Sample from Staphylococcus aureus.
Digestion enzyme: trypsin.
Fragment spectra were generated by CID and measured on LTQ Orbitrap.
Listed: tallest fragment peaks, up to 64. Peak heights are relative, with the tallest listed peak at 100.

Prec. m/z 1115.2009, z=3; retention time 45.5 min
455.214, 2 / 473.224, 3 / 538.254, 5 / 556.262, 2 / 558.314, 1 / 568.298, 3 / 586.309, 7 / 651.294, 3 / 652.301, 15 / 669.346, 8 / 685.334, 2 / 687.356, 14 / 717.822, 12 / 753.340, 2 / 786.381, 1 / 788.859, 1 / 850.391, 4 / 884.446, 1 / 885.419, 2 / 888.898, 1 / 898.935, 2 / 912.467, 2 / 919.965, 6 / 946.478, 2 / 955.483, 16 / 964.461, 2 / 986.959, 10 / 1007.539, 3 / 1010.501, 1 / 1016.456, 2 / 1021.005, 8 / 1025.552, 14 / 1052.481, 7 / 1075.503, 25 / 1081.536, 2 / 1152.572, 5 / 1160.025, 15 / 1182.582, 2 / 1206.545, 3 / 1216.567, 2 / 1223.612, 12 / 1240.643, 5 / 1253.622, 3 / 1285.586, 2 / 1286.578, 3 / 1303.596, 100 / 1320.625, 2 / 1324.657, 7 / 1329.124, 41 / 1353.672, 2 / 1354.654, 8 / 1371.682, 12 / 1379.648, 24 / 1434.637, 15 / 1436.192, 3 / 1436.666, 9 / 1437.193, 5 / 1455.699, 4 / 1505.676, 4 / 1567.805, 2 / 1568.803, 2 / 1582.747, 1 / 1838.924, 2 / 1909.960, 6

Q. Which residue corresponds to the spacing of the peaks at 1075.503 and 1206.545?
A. The residue mass of methionine (M) is 131.040, which matches the gap of 131.042.

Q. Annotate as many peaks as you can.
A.
mz,ion
651.29,y6
850.39,y8
1075.50,y10
538.25,y10²⁺
1206.55,y11
1303.60,y12
652.30,y12²⁺
1434.64,y13
717.82,y13²⁺
1505.68,y14
753.34,y14²⁺
788.86,y15²⁺
888.90,y17²⁺
986.96,y19²⁺
1052.48,y20²⁺
1160.03,y22²⁺
1216.57,y23²⁺
1329.12,y25²⁺
1379.65,y26²⁺
1436.19,y27²⁺
473.22,b4
586.31,b5
687.36,b6
912.47,b8
1025.55,b9
1240.64,b11
1371.68,b12
1567.81,b14
1838.92,b17
1909.96,b18
1285.59,y12-H2O
1286.58,y12-NH3
455.21,b4-H2O
568.30,b5-H2O
669.35,b6-H2O
1007.54,b9-H2O
1223.61,b11-NH3
1353.67,b12-H2O
1354.65,b12-NH3
558.31,a5
685.33,int PQISQM
1568.80,b14+i

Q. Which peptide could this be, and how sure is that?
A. ETEIITPQISQMPVEAAAMPMPQAQSTDSNK
Assignment confidence: firm

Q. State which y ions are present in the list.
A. y6, y8, y10, y11, y12, y13, y14, y15, y17, y19, y20, y22, y23, y25, y26 and y27.

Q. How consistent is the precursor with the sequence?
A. The calculated m/z is 1115.2000, so the error is +0.8 ppm.

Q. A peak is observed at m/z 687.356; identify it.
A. m/z 687.356, ion b6, the first 6 residues (ETEIIT), charge 1+.

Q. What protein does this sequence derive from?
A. Biotin carboxyl carrier protein of acetyl-CoA carboxylase (accB, A0A0H3JRK8), residues 37 to 67.